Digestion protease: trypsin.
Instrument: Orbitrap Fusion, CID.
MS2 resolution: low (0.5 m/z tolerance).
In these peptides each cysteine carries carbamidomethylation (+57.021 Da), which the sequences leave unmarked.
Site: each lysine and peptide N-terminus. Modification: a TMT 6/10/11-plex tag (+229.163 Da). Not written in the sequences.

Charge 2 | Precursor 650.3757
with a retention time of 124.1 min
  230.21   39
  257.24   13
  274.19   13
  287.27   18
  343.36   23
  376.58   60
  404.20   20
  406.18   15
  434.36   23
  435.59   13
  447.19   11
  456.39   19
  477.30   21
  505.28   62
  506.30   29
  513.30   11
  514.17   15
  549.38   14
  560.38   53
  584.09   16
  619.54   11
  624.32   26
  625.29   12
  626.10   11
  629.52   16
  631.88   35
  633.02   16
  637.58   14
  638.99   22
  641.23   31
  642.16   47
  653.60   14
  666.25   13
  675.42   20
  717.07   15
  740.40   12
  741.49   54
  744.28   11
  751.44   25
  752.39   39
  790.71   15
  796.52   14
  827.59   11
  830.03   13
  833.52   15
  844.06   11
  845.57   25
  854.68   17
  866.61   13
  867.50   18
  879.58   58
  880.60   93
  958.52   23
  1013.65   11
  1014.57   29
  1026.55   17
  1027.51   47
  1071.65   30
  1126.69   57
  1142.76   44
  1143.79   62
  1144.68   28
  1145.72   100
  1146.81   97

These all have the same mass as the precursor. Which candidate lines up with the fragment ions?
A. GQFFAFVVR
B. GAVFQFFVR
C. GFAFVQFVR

C, peptide GFAFVQFVR.

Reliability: confident
Annotated peaks: y2 +VR 274.19 | y4 +QF 549.38 | y7 +AFV 866.61 | y8 +F 1013.65 | b1 +G 287.27 | b2 +F 434.36 | b3 +A 505.28 | b5 +FV 751.44 | b6 +Q 879.58 | b7 +F 1026.55 | y2-NH3 257.24 | y3-NH3 404.20 | a2 406.18 | a3 477.30 | prec-H2O 2+ 641.23